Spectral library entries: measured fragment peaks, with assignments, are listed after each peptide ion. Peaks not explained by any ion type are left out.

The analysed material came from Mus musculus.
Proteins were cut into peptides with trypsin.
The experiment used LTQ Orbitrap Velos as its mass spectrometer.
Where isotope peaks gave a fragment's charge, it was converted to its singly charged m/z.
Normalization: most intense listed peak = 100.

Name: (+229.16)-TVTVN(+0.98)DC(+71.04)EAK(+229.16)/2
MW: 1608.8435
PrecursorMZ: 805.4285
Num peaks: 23
230.171 100 cleaved tag
303.225 12 a1
331.218 35 b1
376.277 41 y1
402.292 10 a2
430.288 23 b2
447.315 21 y2
503.343 4 a3
513.322 5 b3-H2O
531.336 27 b3
576.357 5 y3
602.411 4 a4
630.404 9 b4
745.434 22 b5
750.403 26 y4
860.459 19 b6
865.433 21 y5
980.455 26 y6
1079.528 9 y7
1163.551 10 b8
1180.574 15 y8
1279.646 13 y9
1609.859 48 precursor
Probability correct: 99%

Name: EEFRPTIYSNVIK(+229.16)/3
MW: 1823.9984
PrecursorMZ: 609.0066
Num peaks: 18
120.081 13 immonium F
136.076 48 immonium Y
202.083 7 int. SN
230.171 12 cleaved tag
376.277 75 y1
489.361 100 y2
588.429 15 y3
702.481 9 y4
760.366 8 b6
789.511 6 y5
855.440 9 b7-H2O
856.430 4 b7-NH3
873.450 29 b7
1036.511 11 b8
1105.532 9 b9-H2O
1123.548 4 b9
1209.591 4 a10
1237.588 30 b10
Probability correct: 99%